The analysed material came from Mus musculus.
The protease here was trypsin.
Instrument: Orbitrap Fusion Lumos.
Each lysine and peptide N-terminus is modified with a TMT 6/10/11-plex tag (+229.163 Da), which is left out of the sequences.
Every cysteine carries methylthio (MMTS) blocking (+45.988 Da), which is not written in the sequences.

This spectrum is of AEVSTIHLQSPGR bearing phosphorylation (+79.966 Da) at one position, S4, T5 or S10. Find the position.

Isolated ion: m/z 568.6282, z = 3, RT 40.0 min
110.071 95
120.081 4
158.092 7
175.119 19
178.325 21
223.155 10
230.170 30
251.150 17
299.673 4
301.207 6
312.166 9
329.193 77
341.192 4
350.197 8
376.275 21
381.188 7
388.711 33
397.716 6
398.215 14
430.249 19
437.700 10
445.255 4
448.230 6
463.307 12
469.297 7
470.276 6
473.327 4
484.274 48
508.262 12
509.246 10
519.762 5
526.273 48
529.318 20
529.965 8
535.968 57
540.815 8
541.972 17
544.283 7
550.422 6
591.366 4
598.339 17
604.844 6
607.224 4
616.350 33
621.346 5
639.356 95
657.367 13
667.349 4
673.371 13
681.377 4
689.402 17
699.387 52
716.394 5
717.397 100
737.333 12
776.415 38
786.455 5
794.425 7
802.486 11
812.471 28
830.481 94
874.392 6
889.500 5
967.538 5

Modification site S10, peptide AEVSTIHLQS(+79.97)PGR. Agreement with b7 2+ at 484.274, b5 at 717.397 and b6 at 830.481 is found for S10 but not for T5. b7 2+ at 484.274, b5 at 717.397 and b6 at 830.481: consistent with S10, not with S4.

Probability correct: 99%
Fragment annotation:
717.397	b5
110.071	immonium H
639.356	y6-H3PO4
830.481	b6
329.193	y3
535.968	p-H3PO4 3+
699.387	b5-H2O
526.273	y5-H3PO4
484.274	b7 2+
776.415	y7-H3PO4
616.350	b4
388.711	y7-H3PO4 2+
230.170	cleaved tag
812.471	b6-H2O
529.318	b3
430.249	b2
175.119	y1
689.402	a5
251.150	int(IH)
598.339	b4-H2O
398.215	y4-H3PO4
737.333	y6
802.486	a6
437.700	y7 2+
223.155	int(IH-CO)
312.166	y3-NH3
540.815	b8 2+
158.092	y1-NH3
301.207	b1
604.844	b9 2+
874.392	y7
716.394	b12-H3PO4 2+
967.538	b7
889.500	y8-H3PO4
607.224	y5-NH3
445.255	y8-H3PO4 2+